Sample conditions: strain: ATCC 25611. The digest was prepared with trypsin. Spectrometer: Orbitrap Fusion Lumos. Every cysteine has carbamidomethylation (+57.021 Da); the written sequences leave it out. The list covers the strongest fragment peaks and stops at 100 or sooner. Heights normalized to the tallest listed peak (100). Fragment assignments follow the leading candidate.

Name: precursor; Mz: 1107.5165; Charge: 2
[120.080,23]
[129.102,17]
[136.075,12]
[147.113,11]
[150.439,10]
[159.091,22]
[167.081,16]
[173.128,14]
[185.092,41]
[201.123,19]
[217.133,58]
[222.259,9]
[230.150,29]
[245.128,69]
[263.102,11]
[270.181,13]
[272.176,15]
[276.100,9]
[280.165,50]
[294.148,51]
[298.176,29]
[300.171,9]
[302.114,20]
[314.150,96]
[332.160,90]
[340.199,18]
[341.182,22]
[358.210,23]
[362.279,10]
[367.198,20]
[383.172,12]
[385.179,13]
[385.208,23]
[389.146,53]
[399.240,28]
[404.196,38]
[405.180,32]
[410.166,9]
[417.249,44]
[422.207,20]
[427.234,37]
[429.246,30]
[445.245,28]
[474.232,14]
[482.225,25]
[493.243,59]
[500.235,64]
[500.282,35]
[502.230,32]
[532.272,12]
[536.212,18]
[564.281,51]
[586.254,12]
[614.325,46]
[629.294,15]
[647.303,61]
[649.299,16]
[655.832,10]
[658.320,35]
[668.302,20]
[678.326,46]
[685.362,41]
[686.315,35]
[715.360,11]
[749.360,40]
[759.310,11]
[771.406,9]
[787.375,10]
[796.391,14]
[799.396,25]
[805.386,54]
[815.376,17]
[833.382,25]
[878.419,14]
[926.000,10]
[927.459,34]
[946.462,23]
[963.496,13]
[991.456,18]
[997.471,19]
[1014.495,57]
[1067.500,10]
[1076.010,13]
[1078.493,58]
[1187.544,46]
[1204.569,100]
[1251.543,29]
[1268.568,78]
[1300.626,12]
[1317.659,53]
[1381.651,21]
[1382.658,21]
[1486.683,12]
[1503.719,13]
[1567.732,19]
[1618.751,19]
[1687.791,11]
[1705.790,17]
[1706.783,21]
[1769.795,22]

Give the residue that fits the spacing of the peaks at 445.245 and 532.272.
The match is serine (S): gap 87.027, residue mass 87.032.

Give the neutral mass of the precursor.
2213.018 Da [(m/z − 1.00728) × 2].

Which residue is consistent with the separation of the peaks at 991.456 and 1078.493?
Delta = 87.037; match: serine (S) (residue mass 87.032).

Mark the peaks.
y1 147.113 | y2 294.148 | y3 422.207 | y4 493.243 | y5 564.281 | y6 678.326 | y7 749.360 | y9 991.456 | y10 1078.493 | y11 1268.568 | y12 1381.651 | y13 1567.732 | y15 1769.795 | b2 245.128 | b3 332.160 | b4 445.245 | b5 532.272 | b6 647.303 | b7 833.382 | b8 946.462 | y1-H2O 129.102 | y2-CH4SO 230.150 | y3-CH4SO 358.210 | y3-H2O 404.196 | y3-NH3 405.180 | y4-CH4SO 429.246 | y5-CH4SO 500.282 | y6-CH4SO 614.325 | y7-CH4SO 685.362 | y9-CH4SO 927.459 | y10-CH4SO 1014.495 | y11-CH4SO 1204.569 | y11-NH3 1251.543 | y12-CH4SO 1317.659 | y14-CH4SO 1618.751 | y15-CH4SO 1705.790 | b3-H2O 314.150 | b4-H2O 427.234 | b6-H2O 629.294 | b7-H2O 815.376 | a2 217.133 | a4 417.249 | a7 805.386 | PS-H2O internal 167.081 | SI-CO internal 173.128 | PS internal 185.092 | SI internal 201.123 | WI-CO internal 272.176 | QM(ox) internal 276.100 | PSI-H2O internal 280.165 | PSI internal 298.176 | WI internal 300.171 | DW internal 302.114 | PSIS internal 385.208 | SDW internal 389.146 | PSISD internal 500.235 | ISDW internal 502.230 | PSISDW internal 686.315 | immonium F 120.080 | immonium W 159.091 | y12 iso1 1382.658 | y15-CH4SO iso1 1706.783

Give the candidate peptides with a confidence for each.
FPSISDWIW(kyn)SNQANAAQM(ox)K, 90%

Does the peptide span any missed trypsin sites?
Missed cleavages: none.

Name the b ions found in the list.
b2, b3, b4, b5, b6, b7 and b8.

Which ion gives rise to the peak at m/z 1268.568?
For m/z 1268.568, the assignment is y11: the last 11 residues (WSNQANAAQMK), charge 1+.

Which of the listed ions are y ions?
y1, y2, y3, y4, y5, y6, y7, y9, y10, y11, y12, y13 and y15.